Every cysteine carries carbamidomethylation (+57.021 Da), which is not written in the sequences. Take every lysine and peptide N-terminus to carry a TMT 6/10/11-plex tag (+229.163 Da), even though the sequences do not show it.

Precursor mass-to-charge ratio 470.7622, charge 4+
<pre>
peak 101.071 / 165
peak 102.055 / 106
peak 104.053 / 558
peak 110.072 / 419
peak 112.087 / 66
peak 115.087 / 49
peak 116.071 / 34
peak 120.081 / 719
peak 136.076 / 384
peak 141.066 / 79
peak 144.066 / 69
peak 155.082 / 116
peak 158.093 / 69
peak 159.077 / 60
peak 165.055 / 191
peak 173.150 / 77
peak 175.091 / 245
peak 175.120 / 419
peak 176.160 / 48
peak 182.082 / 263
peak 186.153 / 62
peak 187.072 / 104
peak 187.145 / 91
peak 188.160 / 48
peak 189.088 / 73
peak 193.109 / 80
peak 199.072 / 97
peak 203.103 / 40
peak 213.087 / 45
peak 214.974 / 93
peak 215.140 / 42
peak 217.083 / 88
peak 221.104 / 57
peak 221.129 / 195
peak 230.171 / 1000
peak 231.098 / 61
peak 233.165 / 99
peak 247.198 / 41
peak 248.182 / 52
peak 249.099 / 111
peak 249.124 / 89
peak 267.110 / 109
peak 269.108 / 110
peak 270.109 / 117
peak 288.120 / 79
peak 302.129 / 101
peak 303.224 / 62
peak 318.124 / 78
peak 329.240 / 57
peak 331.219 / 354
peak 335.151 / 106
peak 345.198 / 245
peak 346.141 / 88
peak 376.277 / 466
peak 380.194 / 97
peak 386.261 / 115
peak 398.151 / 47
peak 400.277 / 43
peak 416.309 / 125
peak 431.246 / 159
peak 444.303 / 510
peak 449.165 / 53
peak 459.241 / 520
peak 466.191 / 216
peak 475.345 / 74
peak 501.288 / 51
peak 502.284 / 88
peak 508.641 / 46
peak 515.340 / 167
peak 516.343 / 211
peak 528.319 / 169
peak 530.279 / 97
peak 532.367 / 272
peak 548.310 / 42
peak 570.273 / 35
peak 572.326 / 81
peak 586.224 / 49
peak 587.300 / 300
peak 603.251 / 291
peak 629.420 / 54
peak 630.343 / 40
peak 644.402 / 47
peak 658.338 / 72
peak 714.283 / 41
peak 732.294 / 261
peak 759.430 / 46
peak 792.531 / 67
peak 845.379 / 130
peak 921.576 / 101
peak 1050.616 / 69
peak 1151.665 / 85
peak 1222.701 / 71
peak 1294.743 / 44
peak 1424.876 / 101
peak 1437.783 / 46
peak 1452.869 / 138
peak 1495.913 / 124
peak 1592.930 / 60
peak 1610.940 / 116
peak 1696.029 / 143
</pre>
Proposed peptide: DNAGAATEEFIKR
Confidence: 0.99
Close rivals: none found
Mods: only the fixed ones
Formula: C76[13C]8H136N20[15N]2O26
Calculated mass: 1879.0205 Da
Precursor mass error: -0.4 ppm
Matched intensity: 30%
Backbone bonds with an ion: 10 of 12
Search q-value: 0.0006
Source protein: Fructose-bisphosphate aldolase C (ALDOC, P09972)
Protein positions: 319-331
Ion assignments: 175.120 [y1]; 792.531 [y4]; 921.576 [y5]; 1050.616 [y6]; 1151.665 [y7]; 1222.701 [y8]; 345.198 [b1]; 459.241 [b2]; 530.279 [b3]; 587.300 [b4]; 658.338 [b5]; 158.093 [y1-17]; 570.273 [b4-17]; 431.246 [a2]; 502.284 [a3]; 630.343 [a5]; 102.055 [Imm-E]; 112.087 [Imm-R-17]; 120.081 [Imm-F]; 230.171 [cleaved tag]

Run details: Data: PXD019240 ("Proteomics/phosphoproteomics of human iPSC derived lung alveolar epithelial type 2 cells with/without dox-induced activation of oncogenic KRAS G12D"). The sample derives from Homo sapiens. Proteolytic enzyme: trypsin. Instrument of acquisition: Q Exactive HF-X. Peaks come from MaxQuant's processed lists, in which most multiply charged fragments are given as 1+.